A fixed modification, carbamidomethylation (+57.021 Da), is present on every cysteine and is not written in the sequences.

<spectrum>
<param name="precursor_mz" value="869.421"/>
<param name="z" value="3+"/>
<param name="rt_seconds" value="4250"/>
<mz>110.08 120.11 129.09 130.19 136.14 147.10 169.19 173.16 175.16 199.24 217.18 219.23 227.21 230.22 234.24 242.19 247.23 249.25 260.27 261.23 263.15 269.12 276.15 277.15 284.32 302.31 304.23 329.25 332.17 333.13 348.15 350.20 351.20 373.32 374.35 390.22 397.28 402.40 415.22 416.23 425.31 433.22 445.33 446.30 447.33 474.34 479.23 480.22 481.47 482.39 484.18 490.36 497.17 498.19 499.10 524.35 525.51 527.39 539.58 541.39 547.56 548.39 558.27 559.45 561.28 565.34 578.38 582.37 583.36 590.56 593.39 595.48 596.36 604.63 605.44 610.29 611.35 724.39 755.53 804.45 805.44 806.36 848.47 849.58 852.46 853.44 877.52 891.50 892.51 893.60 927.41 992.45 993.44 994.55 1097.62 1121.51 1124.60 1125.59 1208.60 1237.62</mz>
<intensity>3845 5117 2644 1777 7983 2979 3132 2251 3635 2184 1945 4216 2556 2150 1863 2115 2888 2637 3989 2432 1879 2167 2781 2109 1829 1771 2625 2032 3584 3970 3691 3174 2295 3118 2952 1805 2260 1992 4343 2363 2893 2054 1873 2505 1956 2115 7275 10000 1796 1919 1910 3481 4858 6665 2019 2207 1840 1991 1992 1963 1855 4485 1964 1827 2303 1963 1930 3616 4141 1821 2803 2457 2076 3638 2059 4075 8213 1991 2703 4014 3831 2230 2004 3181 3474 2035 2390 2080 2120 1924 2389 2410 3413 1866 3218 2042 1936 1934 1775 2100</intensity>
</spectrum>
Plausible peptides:
* FVGPGHSQGINLYLMTSPEYHMK 0.80
* FVGPGHSQGLNLYLMTSPEYHMK 0.20
Peak assignments (first sequence):
147.10 → y1
415.22 → y3
578.38 → y4
804.45 → y6
891.50 → y7
992.45 → y8
247.23 → b2
304.23 → b3
604.63 → b12^2
129.09 → y1-H2O
561.28 → y4-NH3
219.23 → a2
276.15 → a3
595.48 → b6 or b12-H2O^2
110.08 → imm. H
120.11 → imm. F
136.14 → imm. Y

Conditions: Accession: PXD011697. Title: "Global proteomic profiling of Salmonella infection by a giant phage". Conditions of this sample: organism: Salmonella enterica serovar Typhimurium; material: cells; medium: M9CA medium with glucose. Protein digestion was performed with trypsin. The instrument used was Orbitrap Fusion Lumos. Fragment m/z values are accurate only to about 0.5.